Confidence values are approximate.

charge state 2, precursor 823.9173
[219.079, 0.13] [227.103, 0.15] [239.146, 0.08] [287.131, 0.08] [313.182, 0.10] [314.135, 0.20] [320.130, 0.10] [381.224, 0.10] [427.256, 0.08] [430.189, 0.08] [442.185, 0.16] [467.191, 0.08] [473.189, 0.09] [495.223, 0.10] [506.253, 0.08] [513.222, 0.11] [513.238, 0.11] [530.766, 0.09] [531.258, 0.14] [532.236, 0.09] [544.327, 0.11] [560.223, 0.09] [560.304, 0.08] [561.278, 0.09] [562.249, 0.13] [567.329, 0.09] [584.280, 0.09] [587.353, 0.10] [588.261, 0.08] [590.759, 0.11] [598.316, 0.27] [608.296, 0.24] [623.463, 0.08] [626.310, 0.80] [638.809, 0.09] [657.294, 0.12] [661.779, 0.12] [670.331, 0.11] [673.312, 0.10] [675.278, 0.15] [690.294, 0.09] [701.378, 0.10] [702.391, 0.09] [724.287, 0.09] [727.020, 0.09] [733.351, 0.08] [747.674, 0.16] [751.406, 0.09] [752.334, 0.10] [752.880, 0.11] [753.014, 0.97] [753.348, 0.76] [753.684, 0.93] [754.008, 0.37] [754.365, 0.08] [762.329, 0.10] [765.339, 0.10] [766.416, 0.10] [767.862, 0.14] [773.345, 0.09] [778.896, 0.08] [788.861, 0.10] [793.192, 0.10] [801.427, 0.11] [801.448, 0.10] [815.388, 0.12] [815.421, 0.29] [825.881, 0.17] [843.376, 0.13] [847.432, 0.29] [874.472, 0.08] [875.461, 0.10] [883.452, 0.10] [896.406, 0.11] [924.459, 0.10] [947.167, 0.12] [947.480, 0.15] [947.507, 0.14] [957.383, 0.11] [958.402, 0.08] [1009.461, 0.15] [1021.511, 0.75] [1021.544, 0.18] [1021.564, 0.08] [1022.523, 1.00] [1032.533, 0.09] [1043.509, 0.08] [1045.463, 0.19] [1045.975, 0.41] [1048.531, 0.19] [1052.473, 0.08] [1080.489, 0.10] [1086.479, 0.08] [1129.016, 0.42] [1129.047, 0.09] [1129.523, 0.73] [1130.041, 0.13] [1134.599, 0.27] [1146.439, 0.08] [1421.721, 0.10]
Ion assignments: 924.459 -> y8, 1021.511 -> y9 +P, 1134.599 -> y10 +L, 227.103 -> b2 +PE, 314.135 -> b3 +S, 442.185 -> b4 +Q, 513.238 -> b5 +A, 626.310 -> b6 +L, 495.223 -> b5-H2O, 608.296 -> b6-H2O, 598.316 -> a6, 815.388 -> precursor-NH3++
Best match: PESQALPYGDISELK [55%]

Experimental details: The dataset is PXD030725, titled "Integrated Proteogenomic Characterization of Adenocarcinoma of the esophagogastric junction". Sample from Homo sapiens. Sample details: material: esophagogastric junction tissue. The proteins had been digested by trypsin. Mass spectrometer: autoflex.